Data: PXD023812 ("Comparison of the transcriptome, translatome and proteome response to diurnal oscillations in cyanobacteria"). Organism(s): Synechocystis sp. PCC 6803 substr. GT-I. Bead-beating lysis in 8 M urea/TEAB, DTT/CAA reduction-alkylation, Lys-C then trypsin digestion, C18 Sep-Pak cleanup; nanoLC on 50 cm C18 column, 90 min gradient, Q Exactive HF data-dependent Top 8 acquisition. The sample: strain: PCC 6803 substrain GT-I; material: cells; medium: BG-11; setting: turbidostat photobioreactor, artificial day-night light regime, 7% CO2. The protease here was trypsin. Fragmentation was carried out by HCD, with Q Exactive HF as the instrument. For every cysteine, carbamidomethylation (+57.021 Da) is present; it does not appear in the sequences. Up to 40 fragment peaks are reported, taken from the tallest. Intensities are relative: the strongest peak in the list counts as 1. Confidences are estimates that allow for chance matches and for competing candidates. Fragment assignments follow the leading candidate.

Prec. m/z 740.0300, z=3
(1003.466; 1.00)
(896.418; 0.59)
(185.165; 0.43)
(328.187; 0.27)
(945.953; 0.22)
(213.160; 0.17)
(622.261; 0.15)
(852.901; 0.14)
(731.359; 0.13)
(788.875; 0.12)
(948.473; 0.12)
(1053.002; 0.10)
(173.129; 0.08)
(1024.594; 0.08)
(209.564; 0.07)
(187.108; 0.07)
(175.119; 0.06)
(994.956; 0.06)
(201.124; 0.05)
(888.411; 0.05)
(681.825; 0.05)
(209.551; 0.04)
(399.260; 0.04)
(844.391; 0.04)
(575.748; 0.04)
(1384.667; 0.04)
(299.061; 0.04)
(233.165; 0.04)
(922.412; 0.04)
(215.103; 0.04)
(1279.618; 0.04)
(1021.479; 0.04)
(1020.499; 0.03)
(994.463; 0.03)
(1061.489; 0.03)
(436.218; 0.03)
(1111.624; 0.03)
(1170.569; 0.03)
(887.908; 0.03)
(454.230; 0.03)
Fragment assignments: 175.119 is y1; 622.261 is y5; 575.748 is y9++; 681.825 is y11++; 731.359 is y12++; 788.875 is y13++; 852.901 is y14++; 896.418 is y15++; 945.953 is y16++; 1003.466 is y17++; 1053.002 is y18++; 213.160 is b2; 328.187 is b3; 844.391 is y14-NH3++; 887.908 is y15-NH3++; 994.463 is y17-H2O++; 994.956 is y17-NH3++; 185.165 is a2; 187.108 is internal VS; 215.103 is internal VD; 888.411 is y15-NH3++ iso1
Best hit: LVDVSQDVIVREQDCGTER
Chance of being right: 0.99
Lower-ranked matches: n/a
Chemical formula: C90H152N28O35S
Monoisotopic mass: 2217.0696 Da
Backbone bonds with an ion: 11 of 18
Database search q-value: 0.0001
Source protein: DNA-directed RNA polymerase subunit beta' (rpoC2, P73334)
Protein positions: 200-218
Organism: Synechocystis sp.
Precursor neutral mass: 2217.068 Da
Residues the ladder does not order: I9-V10, R11-D14, C15-E18